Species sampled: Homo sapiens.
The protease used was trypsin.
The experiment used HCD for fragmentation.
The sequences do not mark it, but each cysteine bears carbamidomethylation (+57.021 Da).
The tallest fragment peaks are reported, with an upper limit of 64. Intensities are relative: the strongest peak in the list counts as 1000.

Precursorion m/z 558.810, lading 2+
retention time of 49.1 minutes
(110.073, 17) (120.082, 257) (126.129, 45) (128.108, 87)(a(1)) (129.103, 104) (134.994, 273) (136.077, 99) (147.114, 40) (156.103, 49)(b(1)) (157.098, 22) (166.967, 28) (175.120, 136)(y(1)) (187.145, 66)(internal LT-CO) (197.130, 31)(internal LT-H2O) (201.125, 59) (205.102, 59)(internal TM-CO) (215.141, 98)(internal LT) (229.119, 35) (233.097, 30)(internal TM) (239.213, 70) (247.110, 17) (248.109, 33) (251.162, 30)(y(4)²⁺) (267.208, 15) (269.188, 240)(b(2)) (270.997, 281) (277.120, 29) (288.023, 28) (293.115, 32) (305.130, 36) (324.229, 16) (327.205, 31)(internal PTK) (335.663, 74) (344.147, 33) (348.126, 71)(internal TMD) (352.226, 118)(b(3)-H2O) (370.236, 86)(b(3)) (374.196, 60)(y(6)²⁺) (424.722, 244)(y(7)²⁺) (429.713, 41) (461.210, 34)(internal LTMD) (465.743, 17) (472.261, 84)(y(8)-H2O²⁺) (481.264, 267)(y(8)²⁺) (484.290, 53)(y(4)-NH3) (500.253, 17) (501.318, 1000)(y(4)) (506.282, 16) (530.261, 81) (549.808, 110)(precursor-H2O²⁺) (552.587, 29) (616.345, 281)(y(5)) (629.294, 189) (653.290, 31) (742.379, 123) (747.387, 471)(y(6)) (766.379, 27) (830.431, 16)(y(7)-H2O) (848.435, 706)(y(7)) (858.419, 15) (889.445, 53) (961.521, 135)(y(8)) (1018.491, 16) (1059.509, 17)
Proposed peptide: (ac)-LLTMDPTKR - near certain
Chemical formula: C48H85N13O15S
Calculated monoisotopic mass: 1115.6009 Da
Cleavages seen: 6 of 8
Protein: Cyclin-dependent kinase 19 (CDK19, Q9BWU1)